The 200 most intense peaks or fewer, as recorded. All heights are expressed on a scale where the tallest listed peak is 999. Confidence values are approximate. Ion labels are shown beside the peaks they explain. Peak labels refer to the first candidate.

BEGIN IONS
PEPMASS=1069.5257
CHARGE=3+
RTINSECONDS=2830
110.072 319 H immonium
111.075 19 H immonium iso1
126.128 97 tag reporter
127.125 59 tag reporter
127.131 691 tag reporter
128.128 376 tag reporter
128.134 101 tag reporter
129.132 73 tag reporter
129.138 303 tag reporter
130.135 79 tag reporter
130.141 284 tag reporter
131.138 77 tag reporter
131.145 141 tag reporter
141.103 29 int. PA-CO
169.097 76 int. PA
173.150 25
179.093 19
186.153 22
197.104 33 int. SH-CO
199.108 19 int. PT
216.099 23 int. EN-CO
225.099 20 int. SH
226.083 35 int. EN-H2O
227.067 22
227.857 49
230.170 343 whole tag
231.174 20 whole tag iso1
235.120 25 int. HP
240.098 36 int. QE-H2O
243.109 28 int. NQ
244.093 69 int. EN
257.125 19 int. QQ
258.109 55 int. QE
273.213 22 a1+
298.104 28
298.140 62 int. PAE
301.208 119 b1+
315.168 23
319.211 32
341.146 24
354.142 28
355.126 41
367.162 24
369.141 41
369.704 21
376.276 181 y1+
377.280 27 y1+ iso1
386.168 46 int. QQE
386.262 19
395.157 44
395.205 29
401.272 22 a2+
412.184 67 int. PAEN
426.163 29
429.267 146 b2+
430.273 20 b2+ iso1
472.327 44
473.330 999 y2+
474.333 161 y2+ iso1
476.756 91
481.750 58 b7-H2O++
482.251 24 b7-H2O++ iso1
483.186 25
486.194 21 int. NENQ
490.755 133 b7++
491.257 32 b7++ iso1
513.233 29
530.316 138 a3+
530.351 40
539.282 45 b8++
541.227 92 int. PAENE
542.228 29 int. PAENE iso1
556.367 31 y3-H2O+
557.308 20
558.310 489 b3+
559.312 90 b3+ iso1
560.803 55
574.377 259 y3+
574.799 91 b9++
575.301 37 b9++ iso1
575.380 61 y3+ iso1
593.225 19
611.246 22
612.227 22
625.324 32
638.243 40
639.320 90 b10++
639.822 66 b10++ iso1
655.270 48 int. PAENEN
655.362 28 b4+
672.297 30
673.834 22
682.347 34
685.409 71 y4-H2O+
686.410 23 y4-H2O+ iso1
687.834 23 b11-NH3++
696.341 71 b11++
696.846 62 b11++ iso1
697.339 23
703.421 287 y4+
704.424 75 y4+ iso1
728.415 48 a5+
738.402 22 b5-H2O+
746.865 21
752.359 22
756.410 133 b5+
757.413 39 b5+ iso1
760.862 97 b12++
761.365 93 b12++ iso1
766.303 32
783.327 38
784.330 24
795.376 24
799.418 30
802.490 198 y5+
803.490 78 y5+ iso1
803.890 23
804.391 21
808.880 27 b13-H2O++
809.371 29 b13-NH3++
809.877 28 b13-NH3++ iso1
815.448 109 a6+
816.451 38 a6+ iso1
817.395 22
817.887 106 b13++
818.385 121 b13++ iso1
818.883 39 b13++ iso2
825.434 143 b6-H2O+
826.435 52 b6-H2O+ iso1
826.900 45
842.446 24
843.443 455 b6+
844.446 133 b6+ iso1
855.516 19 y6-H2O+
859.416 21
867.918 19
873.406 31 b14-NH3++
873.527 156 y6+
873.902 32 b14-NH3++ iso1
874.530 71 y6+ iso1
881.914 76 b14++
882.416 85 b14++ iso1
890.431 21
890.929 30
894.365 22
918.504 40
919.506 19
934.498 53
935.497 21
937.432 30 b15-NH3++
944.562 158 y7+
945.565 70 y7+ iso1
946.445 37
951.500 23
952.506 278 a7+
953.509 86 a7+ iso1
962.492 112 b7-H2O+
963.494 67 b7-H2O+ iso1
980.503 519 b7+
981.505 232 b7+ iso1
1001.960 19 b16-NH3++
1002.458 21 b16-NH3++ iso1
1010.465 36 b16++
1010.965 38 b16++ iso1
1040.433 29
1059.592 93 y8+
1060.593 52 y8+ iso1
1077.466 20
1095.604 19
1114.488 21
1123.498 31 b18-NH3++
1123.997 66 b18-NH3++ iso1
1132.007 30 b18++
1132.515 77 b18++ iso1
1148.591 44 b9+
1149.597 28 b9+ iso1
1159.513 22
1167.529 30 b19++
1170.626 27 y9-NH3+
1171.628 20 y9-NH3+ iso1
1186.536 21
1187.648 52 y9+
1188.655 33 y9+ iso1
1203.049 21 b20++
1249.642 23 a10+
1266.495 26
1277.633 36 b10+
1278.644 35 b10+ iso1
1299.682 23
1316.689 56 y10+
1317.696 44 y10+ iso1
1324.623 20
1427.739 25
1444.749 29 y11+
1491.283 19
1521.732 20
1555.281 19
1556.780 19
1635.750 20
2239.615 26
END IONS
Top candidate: (+229.16)-AQEPTSHPAENENQQEQDAAVETPK(+229.16) [0.99]
Elemental formula: C128[13C]8H214N36[15N]2O51
Monoisotopic mass: 3205.5529 Da
Precursor mass error: +0.7 ppm
Intensity explained: 86%
Bond coverage: 24 of 24
Protein match: Glucosidase II subunit alpha (GCS2alpha, Q7KMM4)
Species: Drosophila melanogaster
Observed mass: 3205.555 Da

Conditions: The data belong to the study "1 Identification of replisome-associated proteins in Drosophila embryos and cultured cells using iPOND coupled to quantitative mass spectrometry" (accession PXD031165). Sampled organism(s): Drosophila melanogaster. Sample details: extract: iPOND streptavidin pull-down of EdU-labelled nascent chromatin; multiplexed conditions: EdU pulse and thymidine chase replicates. The peptides result from digestion with trypsin. Fragmentation technique: HCD.